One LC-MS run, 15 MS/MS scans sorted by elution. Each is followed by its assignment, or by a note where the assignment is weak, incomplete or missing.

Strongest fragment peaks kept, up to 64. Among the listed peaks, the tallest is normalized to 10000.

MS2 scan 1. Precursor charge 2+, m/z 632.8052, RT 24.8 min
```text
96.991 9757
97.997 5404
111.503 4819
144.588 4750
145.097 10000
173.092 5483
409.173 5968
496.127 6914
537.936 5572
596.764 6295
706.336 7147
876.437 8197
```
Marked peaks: none
Rank 1: no peptide assigned

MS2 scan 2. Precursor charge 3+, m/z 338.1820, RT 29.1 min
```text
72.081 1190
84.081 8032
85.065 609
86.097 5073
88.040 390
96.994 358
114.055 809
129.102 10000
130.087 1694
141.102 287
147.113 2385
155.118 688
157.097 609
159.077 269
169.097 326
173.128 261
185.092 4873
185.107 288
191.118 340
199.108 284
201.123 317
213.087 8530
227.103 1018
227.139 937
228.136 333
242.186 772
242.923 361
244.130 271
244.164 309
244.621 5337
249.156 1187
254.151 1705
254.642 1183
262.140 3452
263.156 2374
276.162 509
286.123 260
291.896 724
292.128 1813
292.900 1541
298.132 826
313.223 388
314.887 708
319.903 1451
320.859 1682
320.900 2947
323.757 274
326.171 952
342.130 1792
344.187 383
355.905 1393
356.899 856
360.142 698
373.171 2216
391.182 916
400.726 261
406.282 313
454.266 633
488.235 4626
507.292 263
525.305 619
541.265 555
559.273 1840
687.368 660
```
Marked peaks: 147.113 (y(1)), 262.140 (y(2)), 391.182 (y(3)), 488.235 (y(4)), 244.621 (y(4)++), 559.273 (y(5)), 687.368 (y(6)), 344.187 (y(6)++), 400.726 (y(7)++), 213.087 (b(2)), 326.171 (b(3)), 454.266 (b(4)), 525.305 (b(5)), 263.156 (b(5)++), 129.102 (y(1)-H2O), 130.087 (y(1)-NH3), 244.130 (y(2)-H2O), 373.171 (y(3)-H2O), 541.265 (y(5)-H2O), 507.292 (b(5)-H2O), 254.151 (b(5)-H2O++), 254.642 (b(5)-NH3++), 185.092 (a(2)), 141.102 (int(AP-CO)), 169.097 (int(AP)), 199.108 (int(PE-CO)), 227.103 (int(PE)), 242.186 (int(IK)), 313.223 (int(IKA)), 342.130 (int(PED)), 84.081 (immonium K-NH3), 86.097 (immonium L/I), 88.040 (immonium D)
Rank 1: [Delta:H(2)C(2)]-ADIKAPEDK
Posterior probability: 0.90
Could also be: none in contention
Calculated monoisotopic mass: 1011.5237 Da; Error: +0.5 ppm; Protein: ATP synthase F(1) complex subunit gamma, mitochondrial (Atp5f1c, Q91VR2); Taxon: Mus musculus

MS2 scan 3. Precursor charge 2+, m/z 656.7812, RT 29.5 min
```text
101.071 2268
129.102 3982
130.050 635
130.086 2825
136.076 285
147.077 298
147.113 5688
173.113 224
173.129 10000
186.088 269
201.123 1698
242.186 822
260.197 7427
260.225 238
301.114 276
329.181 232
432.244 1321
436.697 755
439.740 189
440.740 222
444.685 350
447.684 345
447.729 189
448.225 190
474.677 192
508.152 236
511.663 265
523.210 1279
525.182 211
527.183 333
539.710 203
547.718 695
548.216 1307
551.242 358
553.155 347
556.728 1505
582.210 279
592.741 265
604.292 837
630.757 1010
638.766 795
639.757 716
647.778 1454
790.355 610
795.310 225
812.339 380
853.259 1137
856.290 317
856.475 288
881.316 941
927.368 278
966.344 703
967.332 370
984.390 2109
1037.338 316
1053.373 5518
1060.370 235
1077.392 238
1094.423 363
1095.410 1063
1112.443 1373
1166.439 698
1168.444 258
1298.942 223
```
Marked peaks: 147.113 (y(1)), 260.197 (y(2)), 432.244 (y(4)), 604.292 (y(6)), 790.355 (y(8)), 927.368 (y(9)), 984.390 (y(10)), 1112.443 (y(11)), 556.728 (y(11)++), 201.123 (b(2)), 329.181 (b(3)), 523.210 (b(5)), 881.316 (b(9)), 1053.373 (b(11)), 129.102 (y(1)-H2O), 130.086 (y(1)-NH3), 242.186 (y(2)-H2O), 1094.423 (y(11)-H2O), 1095.410 (y(11)-NH3), 547.718 (y(11)-H2O++), 548.216 (y(11)-NH3++), 173.129 (a(2)), 647.778 (precursor-H2O++), 186.088 (int(QG)), 101.071 (immonium Q)
Rank 1: SIQGDGEGDGDLK + a sodium ion in place of a proton (+21.982 Da) (site open)
Posterior probability: 0.90
Could also be: none in contention
Protein: Beta-soluble NSF attachment protein (Napb, P28663); Taxon: Mus musculus

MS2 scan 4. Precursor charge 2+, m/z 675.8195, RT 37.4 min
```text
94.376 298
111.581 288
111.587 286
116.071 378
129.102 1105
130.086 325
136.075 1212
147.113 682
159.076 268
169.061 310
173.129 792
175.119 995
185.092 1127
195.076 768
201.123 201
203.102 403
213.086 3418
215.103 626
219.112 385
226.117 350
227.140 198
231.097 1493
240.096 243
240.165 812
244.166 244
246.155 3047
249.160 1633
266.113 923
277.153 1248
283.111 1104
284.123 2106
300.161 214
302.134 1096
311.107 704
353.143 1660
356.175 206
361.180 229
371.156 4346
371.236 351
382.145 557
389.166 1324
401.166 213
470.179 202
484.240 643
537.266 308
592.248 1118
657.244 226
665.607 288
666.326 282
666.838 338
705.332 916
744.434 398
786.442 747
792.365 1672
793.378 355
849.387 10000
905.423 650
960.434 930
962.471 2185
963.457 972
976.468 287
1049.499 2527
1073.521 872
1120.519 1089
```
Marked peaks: 175.119 (y(1)), 246.155 (y(2)), 361.180 (y(3)), 592.248 (y(5)), 705.332 (y(6)), 792.365 (y(7)), 849.387 (y(8)), 962.471 (y(9)), 1049.499 (y(10)), 231.097 (b(2)), 302.134 (b(3)), 389.166 (b(4)), 213.086 (b(2)-H2O), 284.123 (b(3)-H2O), 371.156 (b(4)-H2O), 484.240 (b(5)-H2O), 116.071 (a(1)), 203.102 (a(2)), 159.076 (int(SA)), 173.129 (int(SI-CO)), 201.123 (int(SI))
Rank 1: [Acetyl]-TSASIGSLC[Carbamidomethyl]ADAR
Posterior probability: 0.90
Could also be: none in contention
Calculated monoisotopic mass: 1349.6245 Da; Error: -0.1 ppm; Protein: Myelin proteolipid protein (Plp1, P60202); Taxon: Mus musculus

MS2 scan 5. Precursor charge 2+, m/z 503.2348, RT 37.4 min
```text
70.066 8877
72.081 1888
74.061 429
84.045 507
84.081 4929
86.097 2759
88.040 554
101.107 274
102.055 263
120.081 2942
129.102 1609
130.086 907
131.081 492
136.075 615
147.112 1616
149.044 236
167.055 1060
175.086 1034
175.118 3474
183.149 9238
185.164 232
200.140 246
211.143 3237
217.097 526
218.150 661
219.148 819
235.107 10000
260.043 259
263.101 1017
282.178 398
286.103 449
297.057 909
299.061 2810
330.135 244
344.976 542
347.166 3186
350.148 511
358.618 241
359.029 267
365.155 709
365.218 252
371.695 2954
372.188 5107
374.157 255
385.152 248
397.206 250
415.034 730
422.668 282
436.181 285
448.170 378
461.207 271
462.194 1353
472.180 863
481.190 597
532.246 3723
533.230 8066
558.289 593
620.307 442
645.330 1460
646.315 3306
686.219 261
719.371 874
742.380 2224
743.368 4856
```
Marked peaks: 175.118 (y(1)), 347.166 (y(3)), 462.194 (y(4)), 533.230 (y(5)), 646.315 (y(6)), 743.368 (y(7)), 372.188 (y(7)++), 263.101 (b(2)), 88.040 (a(1)), 235.107 (a(2)), 183.149 (int(PI-CO)), 211.143 (int(PI)), 282.178 (int(PIA)), 397.206 (int(PIAN[Deamidated])), 70.066 (immonium P), 86.097 (immonium L/I), 120.081 (immonium F)
Rank 1: DFPIAN[Deamidated]GDR
Posterior probability: 0.99
Could also be: none in contention
Calculated monoisotopic mass: 1004.4563 Da; Error: -1.3 ppm

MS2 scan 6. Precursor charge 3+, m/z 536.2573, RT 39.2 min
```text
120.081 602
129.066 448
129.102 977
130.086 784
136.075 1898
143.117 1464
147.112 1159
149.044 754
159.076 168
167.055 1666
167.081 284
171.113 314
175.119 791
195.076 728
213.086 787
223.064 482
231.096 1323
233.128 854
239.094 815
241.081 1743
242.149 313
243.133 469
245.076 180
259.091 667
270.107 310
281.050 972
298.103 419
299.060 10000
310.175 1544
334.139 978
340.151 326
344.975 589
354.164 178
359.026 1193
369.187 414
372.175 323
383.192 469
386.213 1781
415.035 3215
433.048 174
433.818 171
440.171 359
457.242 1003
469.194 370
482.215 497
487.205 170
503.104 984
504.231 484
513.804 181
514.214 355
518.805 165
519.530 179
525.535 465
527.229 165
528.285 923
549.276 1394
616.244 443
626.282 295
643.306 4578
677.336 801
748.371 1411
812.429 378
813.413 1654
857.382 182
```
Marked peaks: 175.119 (y(1)), 386.213 (y(3)), 549.276 (y(4)), 677.336 (y(5)), 748.371 (y(6)), 245.076 (b(2)), 487.205 (b(4)), 616.244 (b(5)), 857.382 (b(7)), 369.187 (y(3)-NH3), 340.151 (b(3)-H2O), 469.194 (b(4)-H2O), 136.075 (immonium Y)
Rank 1: EDLEELQAQYPNR with an M+2 precursor
Posterior probability: 0.99
Could also be: none in contention
Calculated monoisotopic mass: 1603.7478 Da; Protein: NADH-cytochrome b5 reductase 1 (Cyb5r1, Q9DB73); Taxon: Mus musculus

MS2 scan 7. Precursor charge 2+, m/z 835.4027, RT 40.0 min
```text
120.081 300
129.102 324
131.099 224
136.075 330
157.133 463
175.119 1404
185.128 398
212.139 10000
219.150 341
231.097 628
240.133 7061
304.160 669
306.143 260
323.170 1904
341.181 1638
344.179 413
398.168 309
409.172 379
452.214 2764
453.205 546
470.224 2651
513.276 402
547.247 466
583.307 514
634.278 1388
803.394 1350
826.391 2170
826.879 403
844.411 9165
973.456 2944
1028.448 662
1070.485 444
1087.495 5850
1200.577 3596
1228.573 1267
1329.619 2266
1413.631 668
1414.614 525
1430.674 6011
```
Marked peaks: 175.119 (y(1)), 304.160 (y(2)), 547.247 (y(4)), 634.278 (y(5)), 844.411 (y(7)), 973.456 (y(8)), 1087.495 (y(9)), 1200.577 (y(10)), 1329.619 (y(11)), 1430.674 (y(12)), 240.133 (b(2)), 341.181 (b(3)), 470.224 (b(4)), 583.307 (b(5)), 826.391 (b(7)), 1070.485 (y(9)-NH3), 1413.631 (y(12)-NH3), 323.170 (b(3)-H2O), 452.214 (b(4)-H2O), 212.139 (a(2)), 826.879 (precursor-NH3++), 231.097 (int(TE)), 344.179 (int(TEL))
Rank 1: [Delta:H(2)C(2)]-NVTELNEPLSNEER
Posterior probability: 0.80
Could also be: none of these (prob. 0.20)

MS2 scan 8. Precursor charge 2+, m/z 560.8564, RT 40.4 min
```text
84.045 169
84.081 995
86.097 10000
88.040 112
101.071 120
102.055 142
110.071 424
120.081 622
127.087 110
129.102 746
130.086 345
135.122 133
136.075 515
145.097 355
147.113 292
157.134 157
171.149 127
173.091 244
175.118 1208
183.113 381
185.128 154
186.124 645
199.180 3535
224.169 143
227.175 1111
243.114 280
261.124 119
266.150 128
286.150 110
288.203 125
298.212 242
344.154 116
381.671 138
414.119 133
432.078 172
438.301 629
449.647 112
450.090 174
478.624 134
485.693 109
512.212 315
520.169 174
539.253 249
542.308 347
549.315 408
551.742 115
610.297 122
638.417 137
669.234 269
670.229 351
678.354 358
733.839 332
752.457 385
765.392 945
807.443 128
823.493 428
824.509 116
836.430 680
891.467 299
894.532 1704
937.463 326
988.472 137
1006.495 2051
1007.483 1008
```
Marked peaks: 224.169 (y(2)), 438.301 (y(4)), 638.417 (y(6)), 752.457 (y(7)), 823.493 (y(8)), 894.532 (y(9)), 227.175 (b(2)), 298.212 (b(3)), 135.122 (y(1)-H2O), 199.180 (a(2)), 157.134 (int(IA-CO)), 185.128 (int(IA)), 344.154 (int(AANS)), 86.097 (immonium L/I)
Rank 1: IIAANSITLAK[Label:13C(6)]
Posterior probability: 0.99
Could also be: none in contention
Calculated monoisotopic mass: 1119.6959 Da; Error: +2.1 ppm; Protein: Inositol monophosphatase 1 (Impa1, O55023); Taxon: Mus musculus

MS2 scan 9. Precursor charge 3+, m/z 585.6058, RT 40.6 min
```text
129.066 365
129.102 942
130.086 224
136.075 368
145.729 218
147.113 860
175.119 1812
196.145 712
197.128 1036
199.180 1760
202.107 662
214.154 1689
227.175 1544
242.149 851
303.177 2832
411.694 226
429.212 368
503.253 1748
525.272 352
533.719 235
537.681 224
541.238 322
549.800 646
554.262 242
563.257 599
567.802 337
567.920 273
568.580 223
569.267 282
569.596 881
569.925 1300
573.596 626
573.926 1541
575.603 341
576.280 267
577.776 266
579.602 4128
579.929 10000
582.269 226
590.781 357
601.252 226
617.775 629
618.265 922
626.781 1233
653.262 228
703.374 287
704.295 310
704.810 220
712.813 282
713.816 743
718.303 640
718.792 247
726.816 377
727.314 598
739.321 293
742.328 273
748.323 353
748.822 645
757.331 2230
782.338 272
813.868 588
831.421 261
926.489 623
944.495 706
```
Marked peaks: none
Rank 1: not identified

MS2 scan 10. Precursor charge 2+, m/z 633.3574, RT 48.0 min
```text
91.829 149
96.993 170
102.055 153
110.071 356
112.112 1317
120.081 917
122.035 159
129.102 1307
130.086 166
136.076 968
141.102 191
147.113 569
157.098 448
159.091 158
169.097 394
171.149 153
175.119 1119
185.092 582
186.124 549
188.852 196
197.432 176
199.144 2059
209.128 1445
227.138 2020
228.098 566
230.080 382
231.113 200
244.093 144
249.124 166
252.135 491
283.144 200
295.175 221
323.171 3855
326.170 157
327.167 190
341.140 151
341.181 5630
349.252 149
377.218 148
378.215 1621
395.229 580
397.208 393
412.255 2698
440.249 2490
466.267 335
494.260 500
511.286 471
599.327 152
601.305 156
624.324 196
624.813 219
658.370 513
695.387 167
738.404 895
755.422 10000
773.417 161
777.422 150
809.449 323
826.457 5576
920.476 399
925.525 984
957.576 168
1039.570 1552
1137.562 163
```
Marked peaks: 175.119 (y(1)), 658.370 (y(5)), 755.422 (y(6)), 378.215 (y(6)++), 826.457 (y(7)), 925.525 (y(8)), 1039.570 (y(9)), 227.138 (b(2)), 341.181 (b(3)), 440.249 (b(4)), 511.286 (b(5)), 209.128 (b(2)-H2O), 323.171 (b(3)-H2O), 494.260 (b(5)-NH3), 112.112 (a(1)), 199.144 (a(2)), 412.255 (a(4)), 141.102 (int(AP-CO)), 169.097 (int(AP))
Rank 1: [Delta:H(2)C(2)]-LSNVAPPC[Carbamidomethyl]ILR
Posterior probability: 0.85
Could also be: none of these (prob. 0.15)
Calculated monoisotopic mass: 1264.6962 Da; Error: +3.2 ppm; Protein: Microtubule-associated protein RP/EB family member 3 (Mapre3, Q6PER3); Taxon: Mus musculus

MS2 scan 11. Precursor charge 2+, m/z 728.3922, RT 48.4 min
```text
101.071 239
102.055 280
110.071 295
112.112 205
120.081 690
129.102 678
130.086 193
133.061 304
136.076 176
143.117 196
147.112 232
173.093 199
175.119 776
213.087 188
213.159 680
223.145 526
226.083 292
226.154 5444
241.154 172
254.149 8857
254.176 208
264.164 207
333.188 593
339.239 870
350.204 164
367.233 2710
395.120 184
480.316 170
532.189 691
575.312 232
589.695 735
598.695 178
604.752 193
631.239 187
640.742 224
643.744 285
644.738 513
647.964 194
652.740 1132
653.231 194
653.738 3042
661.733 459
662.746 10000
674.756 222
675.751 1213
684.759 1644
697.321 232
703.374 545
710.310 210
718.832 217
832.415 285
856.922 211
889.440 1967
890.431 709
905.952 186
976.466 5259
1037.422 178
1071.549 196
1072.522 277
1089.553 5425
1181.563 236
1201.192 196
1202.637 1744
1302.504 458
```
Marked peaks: 175.119 (y(1)), 333.188 (y(3)), 575.312 (y(5)), 703.374 (y(6)), 832.415 (y(7)), 889.440 (y(8)), 976.466 (y(9)), 1089.553 (y(10)), 1202.637 (y(11)), 254.149 (b(2)), 367.233 (b(3)), 480.316 (b(4)), 1071.549 (y(10)-H2O), 1072.522 (y(10)-NH3), 350.204 (b(3)-NH3), 226.154 (a(2)), 339.239 (a(3)), 101.071 (immonium Q), 102.055 (immonium E)
Rank 1: [Delta:H(2)C(2)]-NLLLSGEQLEASR
Posterior probability: 0.80
Could also be: none of these (prob. 0.20)

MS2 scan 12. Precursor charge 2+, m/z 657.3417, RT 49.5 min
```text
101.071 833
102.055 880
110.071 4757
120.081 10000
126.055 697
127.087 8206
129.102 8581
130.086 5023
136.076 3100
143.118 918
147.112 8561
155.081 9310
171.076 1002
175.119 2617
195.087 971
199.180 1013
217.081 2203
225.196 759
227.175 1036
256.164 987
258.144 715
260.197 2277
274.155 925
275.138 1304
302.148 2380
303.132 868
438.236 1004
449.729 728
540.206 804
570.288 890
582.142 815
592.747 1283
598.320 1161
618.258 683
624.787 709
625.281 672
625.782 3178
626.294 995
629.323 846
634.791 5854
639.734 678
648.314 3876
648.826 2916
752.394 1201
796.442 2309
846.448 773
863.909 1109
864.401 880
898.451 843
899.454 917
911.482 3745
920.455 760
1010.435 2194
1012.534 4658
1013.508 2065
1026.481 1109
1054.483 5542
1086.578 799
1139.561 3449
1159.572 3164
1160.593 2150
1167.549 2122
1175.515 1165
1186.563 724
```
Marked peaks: 147.112 (y(1)), 260.197 (y(2)), 911.482 (y(8)), 1012.534 (y(9)), 155.081 (b(2)), 302.148 (b(3)), 540.206 (b(5)), 1054.483 (b(10)), 1167.549 (b(11)), 129.102 (y(1)-H2O), 130.086 (y(1)-NH3), 127.087 (a(2)), 274.155 (a(3)), 1026.481 (a(10)), 648.826 (precursor-NH3++), 120.081 (immonium F)
Rank 1: GPFTDVVTTNLK with a sodium ion in place of a proton (+21.982 Da); the site is not settled
Posterior probability: 0.90
Could also be: none in contention

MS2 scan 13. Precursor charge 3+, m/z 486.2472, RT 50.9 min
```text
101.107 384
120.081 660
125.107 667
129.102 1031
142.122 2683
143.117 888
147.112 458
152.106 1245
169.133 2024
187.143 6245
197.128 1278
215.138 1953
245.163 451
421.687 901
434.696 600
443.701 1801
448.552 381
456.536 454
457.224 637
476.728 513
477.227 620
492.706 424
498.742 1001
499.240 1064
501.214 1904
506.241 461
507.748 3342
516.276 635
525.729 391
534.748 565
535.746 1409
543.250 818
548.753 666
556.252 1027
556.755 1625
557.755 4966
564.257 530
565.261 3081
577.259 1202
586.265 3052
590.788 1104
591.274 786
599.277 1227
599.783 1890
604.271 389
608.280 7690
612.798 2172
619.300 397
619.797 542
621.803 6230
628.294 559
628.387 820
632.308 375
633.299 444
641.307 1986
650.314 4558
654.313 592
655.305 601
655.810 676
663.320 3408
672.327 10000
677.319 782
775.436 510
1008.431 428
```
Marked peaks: none
Rank 1: no peptide assigned

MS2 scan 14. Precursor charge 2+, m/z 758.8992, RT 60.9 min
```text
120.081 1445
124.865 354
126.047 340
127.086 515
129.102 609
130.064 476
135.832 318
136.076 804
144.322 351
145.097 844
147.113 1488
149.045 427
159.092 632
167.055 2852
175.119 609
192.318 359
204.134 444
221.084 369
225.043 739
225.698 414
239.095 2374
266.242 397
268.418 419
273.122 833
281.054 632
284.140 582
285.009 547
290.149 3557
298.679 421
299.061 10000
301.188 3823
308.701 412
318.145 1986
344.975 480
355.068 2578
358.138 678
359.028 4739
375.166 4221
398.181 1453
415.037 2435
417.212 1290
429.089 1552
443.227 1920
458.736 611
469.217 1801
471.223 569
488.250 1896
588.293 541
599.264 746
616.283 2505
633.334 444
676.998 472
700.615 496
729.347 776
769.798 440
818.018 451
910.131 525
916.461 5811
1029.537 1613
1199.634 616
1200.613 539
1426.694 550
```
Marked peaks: 147.113 (y(1)), 204.134 (y(2)), 301.188 (y(3)), 633.334 (y(6)), 916.461 (y(8)), 458.736 (y(8)++), 1029.537 (y(9)), 318.145 (b(2)), 375.166 (b(3)), 488.250 (b(4)), 129.102 (y(1)-H2O), 358.138 (b(3)-NH3), 471.223 (b(4)-NH3), 127.086 (a(1)), 290.149 (a(2)), 398.181 (int(PWN)), 469.217 (int(PWNA)), 616.283 (int(PWNAF)), 120.081 (immonium F), 136.076 (immonium Y), 159.092 (immonium W)
Rank 1: [Delta:H(2)C(2)]-QYGIIPWNAFPGK
Posterior probability: 0.90
Could also be: none in contention
Calculated monoisotopic mass: 1515.7874 Da; Error: -2.4 ppm; Protein: Neuronal membrane glycoprotein M6-b (Gpm6b, P35803); Taxon: Mus musculus

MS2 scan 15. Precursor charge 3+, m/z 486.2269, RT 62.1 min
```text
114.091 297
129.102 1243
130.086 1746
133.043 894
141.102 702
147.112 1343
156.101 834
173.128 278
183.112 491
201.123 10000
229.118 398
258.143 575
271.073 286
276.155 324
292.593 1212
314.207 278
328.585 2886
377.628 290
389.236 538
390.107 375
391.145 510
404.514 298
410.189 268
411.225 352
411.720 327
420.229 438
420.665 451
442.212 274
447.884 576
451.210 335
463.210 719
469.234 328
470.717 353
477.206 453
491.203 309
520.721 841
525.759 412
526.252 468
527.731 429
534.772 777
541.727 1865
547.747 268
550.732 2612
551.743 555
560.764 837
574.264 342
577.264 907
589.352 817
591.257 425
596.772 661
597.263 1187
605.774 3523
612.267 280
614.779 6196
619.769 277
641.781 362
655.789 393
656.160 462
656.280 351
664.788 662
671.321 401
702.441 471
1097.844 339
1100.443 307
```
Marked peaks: 147.112 (y(1)), 276.155 (y(2)), 389.236 (y(3)), 589.352 (y(5)), 702.441 (y(6)), 534.772 (y(9)++), 614.779 (y(10)++), 410.189 (y(10)+++), 671.321 (y(11)++), 447.884 (y(11)+++), 229.118 (b(2)), 656.160 (b(5)), 129.102 (y(1)-H2O), 130.086 (y(1)-NH3), 258.143 (y(2)-H2O), 469.234 (y(8)-NH3++), 525.759 (y(9)-H2O++), 526.252 (y(9)-NH3++), 605.774 (y(10)-H2O++), 201.123 (a(2)), 314.207 (int(LSL)), 133.043 (immonium C(cam))
Rank 1: DIC[Carbamidomethyl]NDVLSLLEK + a calcium ion in place of two protons (+37.947 Da) (site open)
Posterior probability: 0.90
Could also be: none in contention
Protein: 14-3-3 protein zeta/delta (Ywhaz, P63101); Taxon: Mus musculus

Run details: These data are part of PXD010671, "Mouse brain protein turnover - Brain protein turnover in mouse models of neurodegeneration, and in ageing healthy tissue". Sample: Mus musculus. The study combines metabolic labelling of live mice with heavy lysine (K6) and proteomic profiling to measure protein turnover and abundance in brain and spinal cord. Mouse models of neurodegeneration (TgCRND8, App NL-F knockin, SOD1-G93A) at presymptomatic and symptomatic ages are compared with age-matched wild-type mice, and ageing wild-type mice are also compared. Sample conditions: medium: heavy lysine (13C6-lysine) diet. Enzyme used for proteolysis: trypsin. MS instrument: Q Exactive | fragmentation: HCD.